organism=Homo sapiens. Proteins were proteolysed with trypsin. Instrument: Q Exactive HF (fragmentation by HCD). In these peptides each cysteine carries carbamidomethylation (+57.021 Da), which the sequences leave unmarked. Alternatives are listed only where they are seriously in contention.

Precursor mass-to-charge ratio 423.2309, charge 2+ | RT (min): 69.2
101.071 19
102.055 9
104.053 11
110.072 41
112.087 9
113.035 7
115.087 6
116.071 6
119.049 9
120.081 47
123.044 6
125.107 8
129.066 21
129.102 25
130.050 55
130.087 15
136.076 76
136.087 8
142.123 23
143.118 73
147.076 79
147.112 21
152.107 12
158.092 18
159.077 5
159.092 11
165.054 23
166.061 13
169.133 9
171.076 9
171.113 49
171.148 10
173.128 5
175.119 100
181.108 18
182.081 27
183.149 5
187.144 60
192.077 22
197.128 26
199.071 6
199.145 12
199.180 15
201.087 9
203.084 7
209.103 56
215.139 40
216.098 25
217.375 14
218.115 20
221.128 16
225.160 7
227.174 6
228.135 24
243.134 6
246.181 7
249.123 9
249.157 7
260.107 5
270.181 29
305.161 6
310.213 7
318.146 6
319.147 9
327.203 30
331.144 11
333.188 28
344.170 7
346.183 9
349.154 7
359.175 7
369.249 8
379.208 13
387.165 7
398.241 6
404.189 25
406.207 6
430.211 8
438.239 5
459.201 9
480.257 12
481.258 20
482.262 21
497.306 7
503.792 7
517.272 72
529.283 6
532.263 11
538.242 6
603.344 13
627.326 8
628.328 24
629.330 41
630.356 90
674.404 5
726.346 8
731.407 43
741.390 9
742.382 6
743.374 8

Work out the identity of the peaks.
Q immonium	101.071
M immonium	104.053
y1-H2O	129.066
y1-NH3	130.050
a2	143.118
y1	147.076
b2	171.113
y2-NH3	201.087
y2	218.115
b3	270.181
y3-H2O	331.144
y3	349.154
b4	369.249
y4-H2O	459.201
b5	497.306

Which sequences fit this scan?
AVVVQMAQ (confident)

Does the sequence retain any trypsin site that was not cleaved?
No.

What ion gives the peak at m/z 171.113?
It is b2 at m/z 171.113: the first 2 residues (AV), charge 1+.

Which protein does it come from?
Membrane protein MLC1 (MLC1, Q15049), residues 370 to 377.

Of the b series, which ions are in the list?
b2, b3, b4 and b5.